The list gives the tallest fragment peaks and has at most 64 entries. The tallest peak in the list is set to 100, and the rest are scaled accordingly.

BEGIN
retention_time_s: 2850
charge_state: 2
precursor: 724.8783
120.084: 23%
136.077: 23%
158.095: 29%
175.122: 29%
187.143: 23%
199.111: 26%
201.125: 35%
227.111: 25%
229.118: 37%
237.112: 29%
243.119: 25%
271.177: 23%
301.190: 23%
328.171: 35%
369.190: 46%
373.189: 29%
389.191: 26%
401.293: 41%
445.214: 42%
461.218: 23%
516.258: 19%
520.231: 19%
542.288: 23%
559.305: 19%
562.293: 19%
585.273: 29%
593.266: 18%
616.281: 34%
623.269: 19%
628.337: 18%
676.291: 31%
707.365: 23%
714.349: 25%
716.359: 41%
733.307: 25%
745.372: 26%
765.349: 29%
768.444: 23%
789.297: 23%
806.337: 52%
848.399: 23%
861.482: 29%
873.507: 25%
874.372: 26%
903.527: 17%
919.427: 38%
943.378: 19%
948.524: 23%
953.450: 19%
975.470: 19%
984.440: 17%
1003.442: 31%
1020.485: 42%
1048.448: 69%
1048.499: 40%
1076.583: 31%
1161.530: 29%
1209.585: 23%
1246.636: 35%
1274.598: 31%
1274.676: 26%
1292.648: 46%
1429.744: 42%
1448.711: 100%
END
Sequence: RSEQSSMLELLR (very high)
PTMs: none
Theoretical neutral mass: 1447.7453 Da
Bonds covered: 8 of 11
Protein: Vacuolar protein sorting-associated protein 53 homolog (Vps53, Q8CCB4)
Residues whose order the peaks leave open: S2-E3, S6-M7
Fragment annotation: 175.122 y1, 401.293 y3, 861.482 y7, 948.524 y8, 1076.583 y9, 1292.648 y11, 373.189 b3, 806.337 b7, 919.427 b8, 1048.499 b9, 158.095 y1-NH3, 271.177 y2-NH3, 227.111 b2-NH3, 1020.485 a9, 716.359 parent-NH3(2+)

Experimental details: The sample analysed here came from Mus musculus. The sample: material: testis; genotype: PRSS37-EGFP knock-in heterozygous; extract: anti-GFP immunoprecipitation. The peptides result from digestion with trypsin. Analysis was carried out on TripleTOF 5600.